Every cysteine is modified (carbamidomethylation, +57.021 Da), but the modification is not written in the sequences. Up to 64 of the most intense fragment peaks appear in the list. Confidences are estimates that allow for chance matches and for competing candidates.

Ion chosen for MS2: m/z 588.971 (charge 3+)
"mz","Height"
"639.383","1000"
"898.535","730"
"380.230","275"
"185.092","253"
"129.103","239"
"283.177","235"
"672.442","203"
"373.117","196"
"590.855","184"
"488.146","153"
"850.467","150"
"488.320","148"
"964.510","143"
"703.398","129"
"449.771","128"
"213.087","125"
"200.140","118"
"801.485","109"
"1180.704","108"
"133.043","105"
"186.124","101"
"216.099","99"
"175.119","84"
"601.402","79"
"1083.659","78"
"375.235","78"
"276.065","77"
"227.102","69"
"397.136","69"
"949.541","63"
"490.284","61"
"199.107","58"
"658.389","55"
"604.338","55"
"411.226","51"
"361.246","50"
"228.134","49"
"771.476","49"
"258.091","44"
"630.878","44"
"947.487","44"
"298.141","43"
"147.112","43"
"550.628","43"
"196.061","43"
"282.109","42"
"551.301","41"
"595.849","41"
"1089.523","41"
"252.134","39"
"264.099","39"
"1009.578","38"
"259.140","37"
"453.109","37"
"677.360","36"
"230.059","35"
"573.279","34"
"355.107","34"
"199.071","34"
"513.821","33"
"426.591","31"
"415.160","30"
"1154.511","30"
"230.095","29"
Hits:
- DPCDPPGKPEAIIVTR 99%
Measured neutral mass: 1763.891 Da
Order not shown by the fragments: V14-T15
Peaks accounted for:
y12++: 639.383
y8: 898.535
int. PPGK: 380.230
a2: 185.092
int. PGK: 283.177
y6: 672.442
b3: 373.117
y11++: 590.855
b4: 488.146
y4: 488.320
y8++: 449.771
b2: 213.087
y7: 801.485
y11: 1180.704
imm. C(cam): 133.043
int. GK: 186.124
y1: 175.119
y5: 601.402
y10: 1083.659
y3: 375.235
int. CD: 276.065
int. PE: 227.102
int. PE-CO: 199.107
int. PEAI: 411.226
int. PC: 258.091
int. PEA: 298.141
y15+++: 550.628
int. PPG: 252.134
y2-NH3: 259.140
b3-H2O: 355.107
y9++: 513.821
int. PC-CO: 230.095

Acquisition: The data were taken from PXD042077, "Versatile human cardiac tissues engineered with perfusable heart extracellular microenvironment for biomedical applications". Organism of origin: Sus scrofa domesticus. Sample conditions: material: decellularized heart extracellular matrix hydrogel. Cleavage enzyme: trypsin. MS/MS on Q Exactive HF, fragmentation by HCD.